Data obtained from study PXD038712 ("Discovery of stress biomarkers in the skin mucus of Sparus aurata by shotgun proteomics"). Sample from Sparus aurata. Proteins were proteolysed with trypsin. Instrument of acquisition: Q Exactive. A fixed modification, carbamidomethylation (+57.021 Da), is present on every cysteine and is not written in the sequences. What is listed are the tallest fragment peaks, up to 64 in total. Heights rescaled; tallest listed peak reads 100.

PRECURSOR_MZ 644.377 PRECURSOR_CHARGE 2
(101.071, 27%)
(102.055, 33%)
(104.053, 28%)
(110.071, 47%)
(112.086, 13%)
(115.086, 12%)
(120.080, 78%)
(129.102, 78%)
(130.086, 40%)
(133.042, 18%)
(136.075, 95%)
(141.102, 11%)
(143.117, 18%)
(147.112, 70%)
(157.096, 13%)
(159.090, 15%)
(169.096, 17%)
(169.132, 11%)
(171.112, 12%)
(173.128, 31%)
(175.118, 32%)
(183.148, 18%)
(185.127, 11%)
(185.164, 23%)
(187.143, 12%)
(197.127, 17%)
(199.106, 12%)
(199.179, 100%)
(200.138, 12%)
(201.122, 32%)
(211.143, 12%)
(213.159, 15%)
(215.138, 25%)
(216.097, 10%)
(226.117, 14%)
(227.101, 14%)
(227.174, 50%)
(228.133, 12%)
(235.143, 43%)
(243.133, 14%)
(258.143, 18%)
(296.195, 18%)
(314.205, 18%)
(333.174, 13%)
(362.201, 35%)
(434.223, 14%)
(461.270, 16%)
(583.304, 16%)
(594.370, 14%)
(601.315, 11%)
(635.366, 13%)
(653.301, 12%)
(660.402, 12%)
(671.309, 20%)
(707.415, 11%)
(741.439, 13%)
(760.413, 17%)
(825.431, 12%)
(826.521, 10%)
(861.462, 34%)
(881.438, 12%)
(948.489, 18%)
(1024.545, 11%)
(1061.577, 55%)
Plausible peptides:
1) LLSLTDALVSQK	almost certain, 99%
Backbone bonds with an ion: 7 of 11; Stretches of unproven order: D6-L8, S10-Q11
What each peak is:
- a2, 199.18
- y1-H2O, 129.10
- y1, 147.11
- y10, 1061.58
- b2, 227.17
- y1-NH3, 130.09
- y3, 362.20
- y8, 861.46
- immonium Q, 101.07
- b3-H2O, 296.20
- b3, 314.21
- y2-NH3, 258.14
- y7, 760.41
- y4, 461.27
- precursor-H2O++, 635.37